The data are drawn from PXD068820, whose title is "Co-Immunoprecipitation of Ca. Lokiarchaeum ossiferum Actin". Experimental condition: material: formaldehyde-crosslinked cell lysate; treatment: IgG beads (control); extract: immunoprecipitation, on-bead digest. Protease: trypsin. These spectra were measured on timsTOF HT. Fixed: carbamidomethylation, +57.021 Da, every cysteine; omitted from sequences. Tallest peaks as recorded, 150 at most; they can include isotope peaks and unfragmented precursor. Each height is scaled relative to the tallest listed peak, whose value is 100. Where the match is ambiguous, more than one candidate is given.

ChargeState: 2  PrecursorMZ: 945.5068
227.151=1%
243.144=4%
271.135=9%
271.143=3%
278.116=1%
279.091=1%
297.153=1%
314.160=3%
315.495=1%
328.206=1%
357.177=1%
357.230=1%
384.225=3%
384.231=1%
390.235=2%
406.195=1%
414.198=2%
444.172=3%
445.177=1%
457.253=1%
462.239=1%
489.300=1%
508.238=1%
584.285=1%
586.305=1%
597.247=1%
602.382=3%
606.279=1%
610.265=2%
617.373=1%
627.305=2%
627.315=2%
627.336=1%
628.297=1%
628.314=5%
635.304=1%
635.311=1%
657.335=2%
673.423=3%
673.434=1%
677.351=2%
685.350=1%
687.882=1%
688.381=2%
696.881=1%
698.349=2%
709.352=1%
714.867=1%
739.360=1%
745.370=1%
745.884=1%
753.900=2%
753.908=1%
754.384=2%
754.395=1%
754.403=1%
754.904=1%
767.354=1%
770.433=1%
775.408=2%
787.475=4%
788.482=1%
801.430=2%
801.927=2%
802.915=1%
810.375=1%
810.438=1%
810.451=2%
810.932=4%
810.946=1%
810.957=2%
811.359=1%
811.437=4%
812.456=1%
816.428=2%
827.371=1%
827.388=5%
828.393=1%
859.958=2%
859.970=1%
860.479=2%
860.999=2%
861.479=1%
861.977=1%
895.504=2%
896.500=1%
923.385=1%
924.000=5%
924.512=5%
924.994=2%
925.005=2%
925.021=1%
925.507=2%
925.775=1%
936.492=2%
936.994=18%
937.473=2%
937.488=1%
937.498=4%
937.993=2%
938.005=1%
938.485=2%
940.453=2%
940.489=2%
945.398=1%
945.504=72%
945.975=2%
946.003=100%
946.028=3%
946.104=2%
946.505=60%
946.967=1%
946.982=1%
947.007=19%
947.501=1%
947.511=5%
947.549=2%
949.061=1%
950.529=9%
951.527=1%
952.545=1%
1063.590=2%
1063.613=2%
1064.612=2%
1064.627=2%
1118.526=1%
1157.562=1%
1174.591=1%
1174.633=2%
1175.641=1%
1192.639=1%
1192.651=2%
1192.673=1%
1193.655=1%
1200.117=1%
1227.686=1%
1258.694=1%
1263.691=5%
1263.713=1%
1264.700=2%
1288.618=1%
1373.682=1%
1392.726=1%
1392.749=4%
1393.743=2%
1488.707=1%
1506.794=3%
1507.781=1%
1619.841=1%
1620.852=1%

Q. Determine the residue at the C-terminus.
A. Lysine, symbol K.

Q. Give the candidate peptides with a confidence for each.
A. [Carbamyl]-GAVINEAELYNALVDKK (probable)

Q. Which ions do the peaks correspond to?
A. 946.00 parent 2+ M+1, 945.50 parent 2+, 946.51 parent 2+ M+2, 947.01 parent 2+ M+3, 936.99 parent-NH3 2+, 950.53 y8, 827.39 b8, 1263.69 y11, 937.50 parent-NH3 2+ M+1, 787.48 y7, 243.14 a3, 384.23 b4, 271.14 b3, 673.42 y6, 602.38 y5, 1506.79 y13, 444.17 NEAE internal, 698.35 b7, 1264.70 y11 M+1, 940.49 b9, 937.99 parent-NH3 2+ M+2, 936.49 parent-H2O 2+, 801.93 y14-NH3 2+, 895.50 y16 2+, 1063.61 y9, 860.48 y15 2+ M+1, 390.24 y3, 1192.65 y10, 627.32 b6, 1174.63 y10-H2O, 753.90 y13 2+, 801.43 y14-H2O 2+, 1064.61 y9 M+1, 745.37 y13-NH3 2+, 810.38 b8-NH3, 810.44 y14 2+, 1288.62 b12, 357.18 INE internal, 754.40 y13 2+ M+1, 696.88 y12 2+, 445.18 NEAE internal M+1, 828.39 b8 M+1, 810.95 y14 2+ M+1, 1620.85 y14 M+1, 859.97 y15 2+, 937.49 parent-NH3 2+ M+1, 489.30 y4, 1175.64 y10-H2O M+1, 406.20 ELY internal, 1193.66 y10 M+1, 1619.84 y14, 938.01 parent-NH3 2+ M+2, 951.53 y8 M+1, 278.12 YN internal, 770.43 y7-NH3, 788.48 y7 M+1, 1392.73 y12